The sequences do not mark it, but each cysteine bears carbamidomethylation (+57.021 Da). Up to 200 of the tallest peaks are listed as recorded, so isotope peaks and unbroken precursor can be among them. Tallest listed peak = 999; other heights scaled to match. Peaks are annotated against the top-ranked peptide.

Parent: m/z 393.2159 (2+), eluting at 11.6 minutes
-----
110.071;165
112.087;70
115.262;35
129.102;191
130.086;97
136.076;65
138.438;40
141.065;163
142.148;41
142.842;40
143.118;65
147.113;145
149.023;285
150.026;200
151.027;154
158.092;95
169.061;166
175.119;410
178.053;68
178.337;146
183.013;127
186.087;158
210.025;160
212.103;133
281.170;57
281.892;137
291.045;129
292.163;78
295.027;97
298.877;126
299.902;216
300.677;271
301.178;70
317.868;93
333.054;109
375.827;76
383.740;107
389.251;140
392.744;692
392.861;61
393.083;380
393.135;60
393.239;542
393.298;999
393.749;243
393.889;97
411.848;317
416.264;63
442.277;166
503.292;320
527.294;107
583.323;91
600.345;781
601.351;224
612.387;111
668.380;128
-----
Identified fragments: 175.119 y1 +R, 389.251 y3 +LT, 503.292 y4 +N, 600.345 y5 +P, 300.677 y5(2+), 186.087 b2 +AN, 583.323 y5-NH3, 292.163 y5-NH3(2+), 169.061 b2-NH3, 158.092 a2, 112.087 imm R-NH3, 301.178 y5(2+)+i, 601.351 y5+i
Best candidate: ANPNLTR
ID confidence: strong, 95%
Runners-up: none
Modifications: none; Calculated mass: 784.4192 Da; Precursor error: -2.4 ppm; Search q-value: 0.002; Taxon: Vibrio cholerae

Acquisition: organism=Vibrio cholerae O1 biovar El Tor str. N16961. Recorded for this sample: strain: N16961; material: membrane fraction; fraction: gel band 10. The digestion used trypsin. Instrument used: Orbitrap Fusion Lumos.